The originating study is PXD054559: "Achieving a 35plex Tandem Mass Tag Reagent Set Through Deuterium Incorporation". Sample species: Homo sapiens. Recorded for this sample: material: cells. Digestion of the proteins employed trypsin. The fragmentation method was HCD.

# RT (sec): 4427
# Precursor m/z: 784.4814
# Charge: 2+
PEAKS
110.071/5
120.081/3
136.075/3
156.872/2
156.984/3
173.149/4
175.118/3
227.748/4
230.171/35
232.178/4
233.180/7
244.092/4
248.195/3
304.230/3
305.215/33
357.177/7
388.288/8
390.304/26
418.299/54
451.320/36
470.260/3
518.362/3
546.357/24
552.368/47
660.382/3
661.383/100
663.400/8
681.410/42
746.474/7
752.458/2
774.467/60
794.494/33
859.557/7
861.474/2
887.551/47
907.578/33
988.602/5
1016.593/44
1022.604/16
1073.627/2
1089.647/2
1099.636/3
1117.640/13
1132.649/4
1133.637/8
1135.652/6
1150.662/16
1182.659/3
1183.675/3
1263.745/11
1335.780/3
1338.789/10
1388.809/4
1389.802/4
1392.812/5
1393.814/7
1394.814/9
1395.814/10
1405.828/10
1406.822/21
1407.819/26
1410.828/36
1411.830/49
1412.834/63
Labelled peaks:
451.320: y1 +K(+304.21)
552.368: y2 +T
681.410: y3 +E
794.494: y4 +L
907.578: y5 +L
1022.604: y6 +D
1150.662: y7 +Q
418.299: b1 +(+304.21)-L
546.357: b2 +Q
661.383: b3 +D
774.467: b4 +L
887.551: b5 +L
1016.593: b6 +E
1117.640: b7 +T
663.400: y3-H2O
1132.649: y7-H2O
1133.637: y7-NH3
1099.636: b7-H2O
390.304: a1
518.362: a2
746.474: a4
859.557: a5
988.602: a6
1089.647: a7
244.092: internal QD
357.177: internal QDL
470.260: internal QDLL
305.215: cleaved tag
Rank 1: (+304.21)-LQDLLETK(+304.21)
P(correct): 0.99
Elemental formula: C58[13C]14H124N12[15N]4O21; Theoretical neutral mass: 1566.9478 Da; Bond coverage: 7 of 7; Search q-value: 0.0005; Source protein: Protein CIP2A (CIP2A, Q8TCG1); Residues: 640-647; Organism: Homo sapiens; Order taken from the database: none